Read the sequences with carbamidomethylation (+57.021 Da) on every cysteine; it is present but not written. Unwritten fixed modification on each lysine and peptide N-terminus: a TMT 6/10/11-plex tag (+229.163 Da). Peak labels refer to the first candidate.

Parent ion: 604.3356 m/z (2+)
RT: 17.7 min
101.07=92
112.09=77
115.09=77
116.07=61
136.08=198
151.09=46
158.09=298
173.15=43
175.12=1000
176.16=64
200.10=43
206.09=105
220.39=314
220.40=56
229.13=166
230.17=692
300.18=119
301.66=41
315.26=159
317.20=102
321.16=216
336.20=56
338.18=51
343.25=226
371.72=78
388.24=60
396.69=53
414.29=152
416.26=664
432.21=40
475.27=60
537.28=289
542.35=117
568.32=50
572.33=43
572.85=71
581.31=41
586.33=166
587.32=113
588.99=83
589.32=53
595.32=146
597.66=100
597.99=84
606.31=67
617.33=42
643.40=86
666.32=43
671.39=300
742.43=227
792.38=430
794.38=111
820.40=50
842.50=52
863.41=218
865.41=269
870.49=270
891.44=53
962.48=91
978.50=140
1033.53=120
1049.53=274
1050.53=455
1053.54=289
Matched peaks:
y1	175.12
y2	338.18
y4	537.28
y5	666.32
y6	794.38
y7	865.41
b1	343.25
b2	414.29
b3	542.35
b4	671.39
b5	742.43
b6	870.49
y1-NH3	158.09
y2-NH3	321.16
a1	315.26
a4	643.40
a6	842.50
immonium Q	101.07
immonium R-NH3	112.09
immonium Y	136.08
whole tag	230.17
Suggested sequence: LAQEAQYR (high)
Modified residues: only the fixed ones; Intensity explained: 48%; Backbone bonds with an ion: 7 of 7; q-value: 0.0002; Neutral mass: 1206.657 Da; Residues whose order the peaks leave open: none

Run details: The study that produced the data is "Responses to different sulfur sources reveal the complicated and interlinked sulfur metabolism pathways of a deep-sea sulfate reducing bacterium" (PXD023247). Source species: Oceanidesulfovibrio marinus. The sample: run type: fraction series; strain: CS1; material: cells. Proteins were cut into peptides with trypsin. MS instrument: Q Exactive Plus | fragmentation: HCD.